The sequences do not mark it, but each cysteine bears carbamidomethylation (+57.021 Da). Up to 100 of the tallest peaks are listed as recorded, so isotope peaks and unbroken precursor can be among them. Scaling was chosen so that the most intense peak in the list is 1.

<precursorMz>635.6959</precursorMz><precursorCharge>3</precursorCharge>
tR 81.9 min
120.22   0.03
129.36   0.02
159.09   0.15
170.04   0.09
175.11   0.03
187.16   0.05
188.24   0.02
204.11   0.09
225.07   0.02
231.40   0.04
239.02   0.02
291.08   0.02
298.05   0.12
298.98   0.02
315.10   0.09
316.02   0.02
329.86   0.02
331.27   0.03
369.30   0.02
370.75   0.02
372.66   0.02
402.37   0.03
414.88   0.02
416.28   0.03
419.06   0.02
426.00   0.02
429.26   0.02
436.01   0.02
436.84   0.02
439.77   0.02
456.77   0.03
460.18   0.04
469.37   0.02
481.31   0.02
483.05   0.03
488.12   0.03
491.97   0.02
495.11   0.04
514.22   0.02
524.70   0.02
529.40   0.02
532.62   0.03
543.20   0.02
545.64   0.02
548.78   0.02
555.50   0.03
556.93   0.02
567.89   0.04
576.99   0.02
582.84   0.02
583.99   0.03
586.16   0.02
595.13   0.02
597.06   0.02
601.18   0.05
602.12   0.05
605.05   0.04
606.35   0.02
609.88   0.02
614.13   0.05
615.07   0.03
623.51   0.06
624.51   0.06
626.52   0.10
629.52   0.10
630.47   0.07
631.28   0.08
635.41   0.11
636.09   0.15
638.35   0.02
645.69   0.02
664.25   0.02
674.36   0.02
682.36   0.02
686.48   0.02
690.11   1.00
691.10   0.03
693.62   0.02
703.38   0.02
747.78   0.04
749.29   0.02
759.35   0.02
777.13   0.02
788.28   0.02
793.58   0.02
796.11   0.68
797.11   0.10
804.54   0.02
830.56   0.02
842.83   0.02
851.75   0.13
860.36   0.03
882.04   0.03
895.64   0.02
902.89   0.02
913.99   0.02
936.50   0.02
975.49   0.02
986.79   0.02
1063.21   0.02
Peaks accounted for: y1 +R 175.11, y4 +GLA 416.28, y5 +L 529.40, y8++ +ELV 436.01, y13++ 690.11, y15++ +PD 796.11, b2 +WQ 315.10, b2-NH3 298.05, W immonium 159.09
Best hit: WQPDPAIRAELVLGLAR
Confidence: secure
Precursor error: +1.4 ppm
Intensity explained: 42%
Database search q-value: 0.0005
Neutral mass: 1904.066 Da
Residues the ladder does not order: W1-Q2, P3-D4, P5-A9, E10-V12, G14-A16

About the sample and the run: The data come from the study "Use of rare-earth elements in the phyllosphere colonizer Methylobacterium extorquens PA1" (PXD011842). Sampled organism(s): Methylorubrum extorquens PA1. Protein cleavage by trypsin. The spectra come from Orbitrap Fusion, and fragmentation was by HCD. Low-resolution MS/MS; allow 0.5 m/z on fragment masses.